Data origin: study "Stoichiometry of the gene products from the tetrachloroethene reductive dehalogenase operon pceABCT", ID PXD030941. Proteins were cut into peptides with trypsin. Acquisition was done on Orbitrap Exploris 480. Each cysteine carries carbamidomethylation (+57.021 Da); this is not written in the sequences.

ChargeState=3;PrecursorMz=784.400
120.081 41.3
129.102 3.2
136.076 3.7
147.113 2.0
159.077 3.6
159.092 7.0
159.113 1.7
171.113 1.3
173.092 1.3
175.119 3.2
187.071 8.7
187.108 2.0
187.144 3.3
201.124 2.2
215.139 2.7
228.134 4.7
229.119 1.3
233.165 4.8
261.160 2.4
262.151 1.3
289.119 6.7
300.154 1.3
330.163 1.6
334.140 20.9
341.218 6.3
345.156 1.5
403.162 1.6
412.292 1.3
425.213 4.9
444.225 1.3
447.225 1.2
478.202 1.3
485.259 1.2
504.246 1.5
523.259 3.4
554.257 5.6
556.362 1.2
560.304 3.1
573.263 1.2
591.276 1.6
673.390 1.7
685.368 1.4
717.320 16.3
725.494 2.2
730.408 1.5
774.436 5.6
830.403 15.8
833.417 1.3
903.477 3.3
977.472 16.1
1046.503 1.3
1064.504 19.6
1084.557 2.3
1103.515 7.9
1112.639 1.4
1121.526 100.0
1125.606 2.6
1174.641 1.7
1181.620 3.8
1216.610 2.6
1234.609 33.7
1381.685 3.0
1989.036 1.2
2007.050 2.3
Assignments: 147.113 is y1+, 560.304 is y5+, 673.390 is y6+, 774.436 is y7+, 903.477 is y8+, 1174.641 is y11+, 2007.050 is y18+, 159.077 is b2+, 345.156 is b3+, 129.102 is y1-H2O+, 1989.036 is y18-H2O+, 403.162 is b7-NH3++, 159.092 is W immonium
Matches: {"ASWPDQHILEGTLETIADQVK": 0.90}
Elemental formula: C104H163N27O35
Monoisotopic mass: 2350.1805 Da
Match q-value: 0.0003
Measured neutral mass: 2350.178 Da
Probable co-eluting peptide: DAFLGSFLYEYSR/2 at m/z 784.38, with 175.119 is y1+, 187.071 is b2+, 262.151 is y2+, 334.140 is b3+, 425.213 is y3+, 447.225 is b4+, 504.246 is b5+, 554.257 is y4+, 591.276 is b6+, 717.320 is y5+, 830.403 is y6+, 977.472 is y7+, 1064.504 is y8+, 1121.526 is y9+, 1234.609 is y10+, 1381.685 is y11+